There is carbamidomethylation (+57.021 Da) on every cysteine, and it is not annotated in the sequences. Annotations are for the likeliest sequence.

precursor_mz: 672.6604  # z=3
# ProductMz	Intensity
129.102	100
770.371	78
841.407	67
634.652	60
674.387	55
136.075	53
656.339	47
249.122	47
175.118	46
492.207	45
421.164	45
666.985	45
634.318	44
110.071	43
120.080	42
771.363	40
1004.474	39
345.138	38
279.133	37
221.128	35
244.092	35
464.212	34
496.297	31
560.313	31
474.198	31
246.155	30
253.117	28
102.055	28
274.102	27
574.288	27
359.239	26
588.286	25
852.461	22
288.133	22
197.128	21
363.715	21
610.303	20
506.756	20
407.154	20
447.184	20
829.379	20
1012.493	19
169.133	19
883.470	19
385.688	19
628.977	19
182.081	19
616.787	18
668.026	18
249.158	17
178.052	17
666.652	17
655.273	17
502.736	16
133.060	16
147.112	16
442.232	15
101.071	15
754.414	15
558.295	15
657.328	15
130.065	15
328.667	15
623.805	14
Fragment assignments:
  175.118 y1 +R
  246.155 y2 +A
  359.239 y3 +L
  496.297 y4 +H
  656.339 y5 +C
  328.667 y5++
  770.371 y6 +N
  385.688 y6++
  841.407 y7 +A
  1004.474 y8 +Y
  502.736 y8++
  634.318 y16+++
  274.102 b3 +DGT
  558.295 b5 +RK
  754.414 b7 +PV
  883.470 b8 +E
  442.232 b8++
  1012.493 b9 +E
  506.756 b9++
  588.286 b10++ +Y
  623.805 b11++ +A
  829.379 b14++ +NCH
  666.652 p-H2O+++
  666.985 p-NH3+++
  102.055 imm(E)
  110.071 imm(H)
  136.075 imm(Y)
  634.652 y16+++ 13C
Peptide candidates:
#1 DGTRKPVEEYANCHLAR - confident, 99%
Modifications: only the fixed ones
Molecular formula: C84H134N28O28S
Intensity explained: 46%
Backbone bonds with an ion: 13 of 16
Source protein: Serotransferrin (TF, P02787)
Position in protein: 584-600
Measured neutral mass: 2014.959 Da
Residues whose order the peaks leave open: G2-T3, R4-K5, P6-V7

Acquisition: Sample origin: Homo sapiens. Dissociation method: HCD.